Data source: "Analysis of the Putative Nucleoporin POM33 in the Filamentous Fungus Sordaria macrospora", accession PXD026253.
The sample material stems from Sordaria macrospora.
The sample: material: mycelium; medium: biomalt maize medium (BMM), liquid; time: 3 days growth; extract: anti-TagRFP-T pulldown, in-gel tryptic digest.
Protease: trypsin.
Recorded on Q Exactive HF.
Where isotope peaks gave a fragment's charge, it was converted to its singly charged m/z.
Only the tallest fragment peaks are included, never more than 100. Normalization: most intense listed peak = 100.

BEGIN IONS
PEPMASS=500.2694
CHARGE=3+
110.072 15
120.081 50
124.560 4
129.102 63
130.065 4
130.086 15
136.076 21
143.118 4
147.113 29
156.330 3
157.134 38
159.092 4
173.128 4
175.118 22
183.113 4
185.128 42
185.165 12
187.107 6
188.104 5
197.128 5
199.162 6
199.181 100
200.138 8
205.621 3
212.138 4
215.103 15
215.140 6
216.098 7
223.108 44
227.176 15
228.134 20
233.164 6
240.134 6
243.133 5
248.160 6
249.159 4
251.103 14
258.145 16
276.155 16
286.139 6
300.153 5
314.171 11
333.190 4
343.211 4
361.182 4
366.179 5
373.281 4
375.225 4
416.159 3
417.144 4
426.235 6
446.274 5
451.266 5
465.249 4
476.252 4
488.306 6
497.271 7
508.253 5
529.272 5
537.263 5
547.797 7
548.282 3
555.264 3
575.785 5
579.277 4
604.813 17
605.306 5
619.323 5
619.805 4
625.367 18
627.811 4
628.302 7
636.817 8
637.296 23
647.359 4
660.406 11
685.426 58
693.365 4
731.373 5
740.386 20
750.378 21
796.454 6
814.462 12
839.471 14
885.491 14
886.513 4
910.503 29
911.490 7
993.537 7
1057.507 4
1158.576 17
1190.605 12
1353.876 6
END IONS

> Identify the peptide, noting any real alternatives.
LINTM(ox)AVDHLVEK (99%)

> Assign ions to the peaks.
y1 +K = 147.11; y2 +E = 276.16; y3 +V = 375.23; y4 +L = 488.31; y5 +H = 625.37; y6 +D = 740.39; y7 +V = 839.47; y8 +A = 910.50; y9++ +M(ox) = 529.27; y10 +T = 1158.58; y11++ +N = 636.82; y12++ +I = 693.37; b2 +LI = 227.18; y1-H2O = 129.10; y1-NH3 = 130.09; y2-H2O = 258.15; y9-CH4SO = 993.54; y9-CH4SO++ = 497.27; y11-H2O++ = 627.81; y11-NH3++ = 628.30; a2 = 199.18; int. AVD = 286.14; int. DHL = 366.18; int. VDHL = 465.25; imm H = 110.07

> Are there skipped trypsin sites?
There are none.

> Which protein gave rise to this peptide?
Amine oxidase domain-containing protein (SMACR_02507, A0A8S8ZV60), residues 263 to 275.

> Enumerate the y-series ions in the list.
y1, y2, y3, y4, y5, y6, y7, y8, y9, y10, y11 and y12.